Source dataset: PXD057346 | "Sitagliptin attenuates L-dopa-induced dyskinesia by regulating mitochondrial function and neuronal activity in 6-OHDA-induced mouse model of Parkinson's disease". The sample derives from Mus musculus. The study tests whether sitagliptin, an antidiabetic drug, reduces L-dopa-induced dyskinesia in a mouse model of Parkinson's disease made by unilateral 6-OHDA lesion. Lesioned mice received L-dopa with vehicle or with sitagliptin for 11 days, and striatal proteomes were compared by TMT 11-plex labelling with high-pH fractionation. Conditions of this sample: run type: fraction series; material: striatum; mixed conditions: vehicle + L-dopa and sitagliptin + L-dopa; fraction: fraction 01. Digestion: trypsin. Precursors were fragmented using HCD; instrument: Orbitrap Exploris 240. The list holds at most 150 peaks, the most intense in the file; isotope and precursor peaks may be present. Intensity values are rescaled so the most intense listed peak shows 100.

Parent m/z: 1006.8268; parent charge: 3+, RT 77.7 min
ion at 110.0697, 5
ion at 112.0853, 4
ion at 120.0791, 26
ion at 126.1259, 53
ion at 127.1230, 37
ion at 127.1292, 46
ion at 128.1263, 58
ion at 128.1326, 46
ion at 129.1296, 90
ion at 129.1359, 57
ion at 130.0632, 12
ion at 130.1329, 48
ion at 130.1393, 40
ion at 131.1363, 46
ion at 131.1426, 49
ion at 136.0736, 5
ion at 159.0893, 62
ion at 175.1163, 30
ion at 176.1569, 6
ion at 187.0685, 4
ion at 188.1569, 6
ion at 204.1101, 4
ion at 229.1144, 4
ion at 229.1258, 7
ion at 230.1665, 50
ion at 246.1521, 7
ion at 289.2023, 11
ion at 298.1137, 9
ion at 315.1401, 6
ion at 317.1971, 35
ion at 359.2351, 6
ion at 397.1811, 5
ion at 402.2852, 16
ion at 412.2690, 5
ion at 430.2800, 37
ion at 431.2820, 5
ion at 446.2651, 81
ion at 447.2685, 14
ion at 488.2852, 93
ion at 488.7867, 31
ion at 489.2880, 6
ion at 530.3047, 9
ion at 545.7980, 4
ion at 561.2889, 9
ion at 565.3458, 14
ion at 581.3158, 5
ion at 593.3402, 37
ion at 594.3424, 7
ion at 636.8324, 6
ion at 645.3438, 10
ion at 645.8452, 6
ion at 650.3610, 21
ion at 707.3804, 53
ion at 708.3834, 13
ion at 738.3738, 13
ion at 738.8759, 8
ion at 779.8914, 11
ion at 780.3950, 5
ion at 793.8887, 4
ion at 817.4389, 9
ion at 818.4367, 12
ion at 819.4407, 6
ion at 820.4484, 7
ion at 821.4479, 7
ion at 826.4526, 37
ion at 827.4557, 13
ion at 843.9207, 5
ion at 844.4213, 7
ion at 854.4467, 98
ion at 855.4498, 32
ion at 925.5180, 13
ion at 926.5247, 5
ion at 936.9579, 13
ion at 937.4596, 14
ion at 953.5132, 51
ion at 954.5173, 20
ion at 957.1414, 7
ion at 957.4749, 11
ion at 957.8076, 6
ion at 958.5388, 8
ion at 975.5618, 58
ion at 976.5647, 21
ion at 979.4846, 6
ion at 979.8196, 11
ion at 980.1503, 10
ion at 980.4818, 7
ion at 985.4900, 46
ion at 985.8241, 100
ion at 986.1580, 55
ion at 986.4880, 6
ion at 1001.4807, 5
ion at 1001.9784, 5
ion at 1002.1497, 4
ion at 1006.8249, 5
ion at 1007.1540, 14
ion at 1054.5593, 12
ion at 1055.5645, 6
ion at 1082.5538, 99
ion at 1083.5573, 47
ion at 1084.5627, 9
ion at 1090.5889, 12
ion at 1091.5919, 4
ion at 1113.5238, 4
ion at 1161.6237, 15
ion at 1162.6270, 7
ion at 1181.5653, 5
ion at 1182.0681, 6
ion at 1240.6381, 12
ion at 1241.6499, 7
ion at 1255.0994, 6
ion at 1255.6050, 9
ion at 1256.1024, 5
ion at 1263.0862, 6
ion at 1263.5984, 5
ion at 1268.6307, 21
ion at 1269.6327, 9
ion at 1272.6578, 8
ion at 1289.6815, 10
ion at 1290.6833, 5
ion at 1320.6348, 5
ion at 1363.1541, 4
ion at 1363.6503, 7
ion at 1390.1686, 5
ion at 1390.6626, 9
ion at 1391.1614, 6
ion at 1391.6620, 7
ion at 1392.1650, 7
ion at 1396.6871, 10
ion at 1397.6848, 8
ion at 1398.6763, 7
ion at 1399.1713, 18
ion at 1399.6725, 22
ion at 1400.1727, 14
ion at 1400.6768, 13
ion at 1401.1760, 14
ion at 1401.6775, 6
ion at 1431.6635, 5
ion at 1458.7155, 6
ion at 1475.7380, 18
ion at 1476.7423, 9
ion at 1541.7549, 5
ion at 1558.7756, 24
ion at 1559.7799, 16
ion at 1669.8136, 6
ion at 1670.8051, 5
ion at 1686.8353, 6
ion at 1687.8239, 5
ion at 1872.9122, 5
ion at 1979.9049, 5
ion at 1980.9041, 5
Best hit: [+229.1629]-SLYGGFVEWQM[+15.9949]GEQADGK[+229.1629]DSIAR (prob. 99%)
Elemental formula: C127[13C]8H206N32[15N]2O42S; Monoisotopic mass: 3017.4959 Da; Cleavages seen: 20 of 22; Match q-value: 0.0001; Source protein: Diphosphomevalonate decarboxylase (Mvd, Q99JF5); Organism: Mus musculus; Order not shown by the fragments: G12-E13, G17-K18
Annotation: 175.12 -> y1, 246.15 -> y2, 359.24 -> y3, 446.27 -> y4, 561.29 -> y5, 975.56 -> y7, 488.29 -> y7^2, 1090.59 -> y8, 545.80 -> y8^2, 1161.62 -> y9, 581.32 -> y9^2, 1289.68 -> y10, 645.34 -> y10^2, 1475.74 -> y12, 738.37 -> y12^2, 317.20 -> b1, 430.28 -> b2, 593.34 -> b3, 650.36 -> b4, 707.38 -> b5, 854.45 -> b6, 953.51 -> b7, 1082.55 -> b8, 1268.63 -> b9, 1396.69 -> b10, 229.13 -> y2-NH3, 958.54 -> y7-NH3, 1272.66 -> y10-NH3, 636.83 -> y10-NH3^2, 1458.72 -> y12-NH3, 1558.78 -> y13-CH4SO, 1686.84 -> y14-CH4SO, 1872.91 -> y15-CH4SO, 412.27 -> b2-H2O, 1979.90 -> b16-CH4SO, 289.20 -> a1, 402.29 -> a2, 565.35 -> a3, 826.45 -> a6, 925.52 -> a7, 1054.56 -> a8, 1240.64 -> a9, 985.49 -> precursor-CH4SO^3, 1006.82 -> precursor^3, 187.07 -> int(GE), 229.11 -> int(VE), 315.14 -> int(WQ), 530.30 -> int(DGK[+229.1629]), 112.09 -> R-NH3 immonium, 120.08 -> F immonium, 136.07 -> Y immonium, 159.09 -> W immonium, 230.17 -> whole tag, 126.13 -> reporter ion, 127.12 -> reporter ion, 127.13 -> reporter ion, 128.13 -> reporter ion, 128.13 -> reporter ion, 129.13 -> reporter ion, 129.14 -> reporter ion, 130.13 -> reporter ion, 130.14 -> reporter ion, 131.14 -> reporter ion, 131.14 -> reporter ion, 431.28 -> b2 isotope, 447.27 -> y4 isotope, 488.79 -> y7^2 isotope, 489.29 -> y7^2 2nd isotope, 594.34 -> b3 isotope, 645.85 -> y10^2 isotope, 708.38 -> b5 isotope, 738.88 -> y12^2 isotope, 827.46 -> a6 isotope, 855.45 -> b6 isotope, 926.52 -> a7 isotope, 954.52 -> b7 isotope, 976.56 -> y7 isotope, 985.82 -> precursor-CH4SO^3 isotope, 986.16 -> precursor-CH4SO^3 2nd isotope, 986.49 -> precursor-CH4SO^3 3rd isotope, 1007.15 -> precursor^3 isotope, 1055.56 -> a8 isotope, 1083.56 -> b8 isotope, 1084.56 -> b8 2nd isotope, 1091.59 -> y8 isotope, 1162.63 -> y9 isotope, 1241.65 -> a9 isotope, 1269.63 -> b9 isotope, 1290.68 -> y10 isotope, 1397.68 -> b10 isotope, 1398.68 -> b10 2nd isotope, 1476.74 -> y12 isotope, 1559.78 -> y13-CH4SO isotope, 1980.90 -> b16-CH4SO isotope